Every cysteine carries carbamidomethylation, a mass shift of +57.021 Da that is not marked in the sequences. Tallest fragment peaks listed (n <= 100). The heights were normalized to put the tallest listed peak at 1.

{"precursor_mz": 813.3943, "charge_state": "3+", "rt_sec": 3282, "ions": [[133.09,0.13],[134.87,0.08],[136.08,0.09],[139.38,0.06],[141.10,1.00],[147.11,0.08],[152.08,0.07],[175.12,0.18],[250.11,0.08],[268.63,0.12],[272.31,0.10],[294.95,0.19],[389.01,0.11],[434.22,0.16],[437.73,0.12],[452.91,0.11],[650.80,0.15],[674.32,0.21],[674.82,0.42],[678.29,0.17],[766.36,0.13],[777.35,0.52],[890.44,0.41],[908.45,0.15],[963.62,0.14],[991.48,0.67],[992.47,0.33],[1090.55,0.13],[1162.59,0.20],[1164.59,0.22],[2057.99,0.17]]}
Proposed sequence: [Acetyl]-VQELHPESGEEAVTLVEDMQR - very likely, 90%
Modifications: acetylation on the N-terminus
Chemical formula: C102H164N28O39S
Precursor mass error: +7.4 ppm
From protein: Zinc finger protein 263 (ZNF263, O14978)
Taxon: Homo sapiens
Order taken from the database: V1-A12, E17-D18, M19-Q20
Labelled peaks:
175.12  y1
434.22  y3
678.29  y5
777.35  y6
890.44  y7
991.48  y8
1090.55  y9
766.36  b14-NH3^2

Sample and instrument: In terms of species, the sample is from Homo sapiens. Protease for the digest: trypsin. These are HCD spectra.